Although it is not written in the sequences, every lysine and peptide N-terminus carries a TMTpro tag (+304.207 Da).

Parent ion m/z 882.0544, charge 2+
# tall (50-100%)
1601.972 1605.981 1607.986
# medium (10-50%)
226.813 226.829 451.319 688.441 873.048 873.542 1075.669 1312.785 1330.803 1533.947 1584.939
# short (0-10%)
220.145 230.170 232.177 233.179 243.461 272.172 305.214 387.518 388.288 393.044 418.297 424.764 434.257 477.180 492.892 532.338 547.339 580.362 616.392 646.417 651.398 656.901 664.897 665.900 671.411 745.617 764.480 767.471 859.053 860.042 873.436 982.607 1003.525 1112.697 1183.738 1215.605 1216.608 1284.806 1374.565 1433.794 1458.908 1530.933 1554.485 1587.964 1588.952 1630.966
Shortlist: {"LNRPLTLAEK": "99%"}
Mods: only the fixed ones
Calculated monoisotopic mass: 1762.0962 Da
Explained intensity: 26%
Source protein: Aconitate hydratase A (leuC, Q6MJJ3)
Position in protein: 30-39
Species: Bdellovibrio bacteriovorus
Precursor neutral mass: 1762.094 Da
Order not fixed by the main ion series: P4-T6
Peak assignments:
tag ion	305.214
b1	418.297
y1	451.319
b2	532.338
y2	580.362
y8++	616.392
y3	651.398
b9++	656.901
y9-NH3++	664.897
b3-NH3	671.411
b3	688.441
y4	764.480
p-H2O++	873.048
p-NH3++	873.542
b6-NH3	982.607
y7	1075.669
b7	1112.697
b8	1183.738
b9	1312.785

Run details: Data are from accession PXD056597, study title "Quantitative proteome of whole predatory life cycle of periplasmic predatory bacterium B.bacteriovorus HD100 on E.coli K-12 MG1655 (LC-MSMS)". Sample: Bdellovibrio bacteriovorus HD100. Proteolysis was carried out with trypsin. MS used: Orbitrap Fusion Lumos.